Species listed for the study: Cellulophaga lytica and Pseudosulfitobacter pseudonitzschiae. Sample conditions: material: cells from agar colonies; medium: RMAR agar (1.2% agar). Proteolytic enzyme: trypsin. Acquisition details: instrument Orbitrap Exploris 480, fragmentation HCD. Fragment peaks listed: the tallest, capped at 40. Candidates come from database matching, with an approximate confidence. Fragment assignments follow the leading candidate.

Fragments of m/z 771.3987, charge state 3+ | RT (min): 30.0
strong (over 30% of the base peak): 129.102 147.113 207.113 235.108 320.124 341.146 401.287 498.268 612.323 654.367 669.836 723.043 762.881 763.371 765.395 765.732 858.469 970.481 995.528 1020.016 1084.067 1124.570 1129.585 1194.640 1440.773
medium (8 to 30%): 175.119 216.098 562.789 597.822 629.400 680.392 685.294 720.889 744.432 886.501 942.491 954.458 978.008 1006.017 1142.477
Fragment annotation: 147.11 = y1 +K, 886.50 = y8, 1129.59 = y11 +GDA, 1440.77 = y14 +PTL, 720.89 = y14(2+), 942.49 = y18(2+), 978.01 = y19(2+) +A, 216.10 = b2 +QS, 129.10 = y1-18, 341.15 = b4-17, 765.40 = prec-18(3+), 765.73 = prec-18(3+)+i
Call: QSAAADEAKPTLGDANEALQALK, 90%
Elemental formula: C97H162N28O37 | Calculated monoisotopic mass: 2311.1656 Da | Mass error: +3.8 ppm | Intensity explained: 30% | Protein match: Small ribosomal subunit protein bS1 (Celly_0178, F0RGI8) | Neutral mass: 2311.174 Da
Likely interfering peptide: GFDVEHNDIDLIR, charge 2, m/z 771.88; its peaks: 175.12 = y1, 320.12 = b3, 401.29 = y3, 629.40 = y5, 685.29 = b6, 858.47 = y7, 995.53 = y8, 1124.57 = y9, 1142.48 = b10